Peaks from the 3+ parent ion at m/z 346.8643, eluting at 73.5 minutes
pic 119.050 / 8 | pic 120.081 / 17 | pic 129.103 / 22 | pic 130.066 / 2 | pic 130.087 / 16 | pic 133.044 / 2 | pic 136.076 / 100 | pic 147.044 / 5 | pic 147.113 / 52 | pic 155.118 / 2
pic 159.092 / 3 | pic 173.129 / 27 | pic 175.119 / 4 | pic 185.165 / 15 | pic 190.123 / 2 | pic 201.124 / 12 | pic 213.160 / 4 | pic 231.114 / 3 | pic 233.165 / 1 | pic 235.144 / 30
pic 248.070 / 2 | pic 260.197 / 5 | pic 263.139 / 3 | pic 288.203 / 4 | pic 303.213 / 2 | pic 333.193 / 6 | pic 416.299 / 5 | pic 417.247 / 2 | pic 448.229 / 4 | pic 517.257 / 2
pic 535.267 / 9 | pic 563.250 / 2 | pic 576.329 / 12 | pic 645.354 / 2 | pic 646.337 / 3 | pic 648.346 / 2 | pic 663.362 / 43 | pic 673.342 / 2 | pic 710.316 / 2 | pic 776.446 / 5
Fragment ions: y1 +K at 147.11, y2 +R at 303.21, y3 +L at 416.30, y4 +C(+57.02) at 576.33, y5 +S at 663.36, y6 +L at 776.45, b2 +YV at 263.14, y1-H2O at 129.10, y1-NH3 at 130.09, y5-H2O at 645.35, y5-NH3 at 646.34, a2 at 235.14, LS-CO internal at 173.13, VL-CO internal at 185.17, LS internal at 201.12, VL internal at 213.16, SC(+57.02) internal at 248.07, SC(+57.02)LR internal at 517.26, Imm-C(cam) at 133.04, Imm-Y at 136.08
Best hit: YVLSC(+57.02)LRK 99%
Theoretical neutral mass: 1037.5692 Da | Error: +1.8 ppm | Protein match: Bromodomain-containing protein 2 (BRD2, P25440) | Location: 702-709 | Neutral mass: 1037.571 Da | Order taken from the database: Y1-V2

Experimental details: Derived from Homo sapiens. Conditions of this sample: strain: HEK293T; material: cells; method: Q Exactive, data-dependent MS/MS. Cleavage enzyme: trypsin. These are HCD spectra.